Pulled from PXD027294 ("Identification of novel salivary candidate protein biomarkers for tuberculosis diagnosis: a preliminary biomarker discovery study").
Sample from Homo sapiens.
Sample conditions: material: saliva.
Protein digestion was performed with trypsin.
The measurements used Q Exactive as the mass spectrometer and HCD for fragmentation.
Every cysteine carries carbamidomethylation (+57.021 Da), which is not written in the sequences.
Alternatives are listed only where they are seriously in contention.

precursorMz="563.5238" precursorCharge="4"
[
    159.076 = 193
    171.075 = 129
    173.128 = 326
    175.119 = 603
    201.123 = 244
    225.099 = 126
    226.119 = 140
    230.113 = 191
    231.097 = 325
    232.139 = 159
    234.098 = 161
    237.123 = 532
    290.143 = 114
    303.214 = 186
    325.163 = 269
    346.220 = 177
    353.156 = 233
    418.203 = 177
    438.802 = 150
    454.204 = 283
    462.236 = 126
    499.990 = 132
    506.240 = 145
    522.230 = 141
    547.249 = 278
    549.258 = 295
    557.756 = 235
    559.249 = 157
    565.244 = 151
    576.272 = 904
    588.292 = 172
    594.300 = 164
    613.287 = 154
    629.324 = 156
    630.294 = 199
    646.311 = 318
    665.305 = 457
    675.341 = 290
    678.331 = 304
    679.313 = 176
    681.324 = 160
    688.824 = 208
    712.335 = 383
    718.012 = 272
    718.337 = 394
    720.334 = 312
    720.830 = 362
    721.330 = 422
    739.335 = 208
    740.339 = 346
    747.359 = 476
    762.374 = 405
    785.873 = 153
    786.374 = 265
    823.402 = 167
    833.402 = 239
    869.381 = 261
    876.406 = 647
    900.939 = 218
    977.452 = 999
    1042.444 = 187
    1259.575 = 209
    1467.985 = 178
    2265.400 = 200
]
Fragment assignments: 175.119: y1 +R, 290.143: y2 +D, 418.203: y3 +Q, 547.249: y4 +E, 646.311: y5 +V, 747.359: y6 +T, 876.406: y7 +E, 977.452: y8 +T, 557.756: y9^2 +H, 665.305: y12^2 +AGS, 785.873: y14^2 +IQ, 718.012: y20^3, 201.123: b2 +VT, 681.324: b7, 720.334: y13-18^2, 720.830: y13-17^2, 173.128: a2, 353.156: TGGH internal, 721.330: y13-17^2 M+1, 786.374: y14^2 M+1
Leading candidate: VTGGHTQIQAGSHTETVEQDR (99%)
Elemental formula: C91H147N31O36
Monoisotopic mass: 2250.0625 Da
Error: +1.6 ppm
Cleavages seen: 13 of 20
From protein: Cornulin (CRNN, Q9UBG3)
Residues: 342-362
Protein's organism: Homo sapiens
Measured neutral mass: 2250.066 Da
Order taken from the database: G3-Q7, I8-Q9, A10-S12